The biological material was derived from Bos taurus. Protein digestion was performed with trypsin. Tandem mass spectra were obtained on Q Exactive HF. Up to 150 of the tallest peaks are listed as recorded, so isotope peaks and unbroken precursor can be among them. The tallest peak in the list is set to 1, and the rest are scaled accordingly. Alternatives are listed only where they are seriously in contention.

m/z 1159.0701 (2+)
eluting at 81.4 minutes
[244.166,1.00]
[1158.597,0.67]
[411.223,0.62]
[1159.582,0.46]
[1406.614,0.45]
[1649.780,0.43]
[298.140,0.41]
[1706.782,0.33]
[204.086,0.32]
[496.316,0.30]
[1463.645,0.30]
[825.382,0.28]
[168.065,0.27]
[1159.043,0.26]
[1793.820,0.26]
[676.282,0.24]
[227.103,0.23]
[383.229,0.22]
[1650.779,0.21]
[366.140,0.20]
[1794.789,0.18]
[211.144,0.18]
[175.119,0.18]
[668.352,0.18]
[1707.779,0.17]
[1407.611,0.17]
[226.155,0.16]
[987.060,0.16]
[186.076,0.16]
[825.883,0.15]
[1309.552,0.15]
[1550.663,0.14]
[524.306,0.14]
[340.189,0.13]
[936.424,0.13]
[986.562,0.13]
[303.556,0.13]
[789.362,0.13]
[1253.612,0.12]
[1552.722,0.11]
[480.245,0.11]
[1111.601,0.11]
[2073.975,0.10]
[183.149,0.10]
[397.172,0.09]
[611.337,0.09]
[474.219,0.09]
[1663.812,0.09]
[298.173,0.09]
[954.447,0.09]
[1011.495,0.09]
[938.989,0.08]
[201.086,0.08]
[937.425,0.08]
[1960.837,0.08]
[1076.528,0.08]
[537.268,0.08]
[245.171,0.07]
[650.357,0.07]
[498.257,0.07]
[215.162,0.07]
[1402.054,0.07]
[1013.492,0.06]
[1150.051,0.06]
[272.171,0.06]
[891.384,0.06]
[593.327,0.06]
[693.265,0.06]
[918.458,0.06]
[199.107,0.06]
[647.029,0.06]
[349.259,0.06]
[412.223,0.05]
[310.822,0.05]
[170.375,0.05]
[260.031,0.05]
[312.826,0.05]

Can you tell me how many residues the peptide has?
A total of 22 residues.

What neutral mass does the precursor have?
In daltons, 2316.126, from (m/z − 1.00728) × 2.

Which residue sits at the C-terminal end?
Lysine [K].

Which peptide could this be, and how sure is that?
1. IPEALSGPPSDFGLFLSDDDPK - 99%

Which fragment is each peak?
a_2 183.15; internal PE-28 199.11; internal EA 201.09; b_2 211.14; y_2-18 226.16; internal PE 227.10; y_2 244.17; y_2 iso1 245.17; internal PEA 298.14; b_3 340.19; a_4 383.23; internal PPSD 397.17; b_4 411.22; b_4 iso1 412.22; y_4 474.22; a_5 496.32; internal PEALS 498.26; b_5 524.31; b_6-18 593.33; b_6 611.34; b_7-18 650.36; b_7 668.35; y_6 676.28; y_7 789.36; y_15^2 825.38; y_15^2 iso1 825.88; y_8 936.42; y_8 iso1 937.43; precursor-18^2 1150.05; y_11 1253.61; y_14 1552.72; y_15 1649.78; y_15 iso1 1650.78; y_16 1706.78; y_16 iso1 1707.78; y_17 1793.82; b_20 2073.98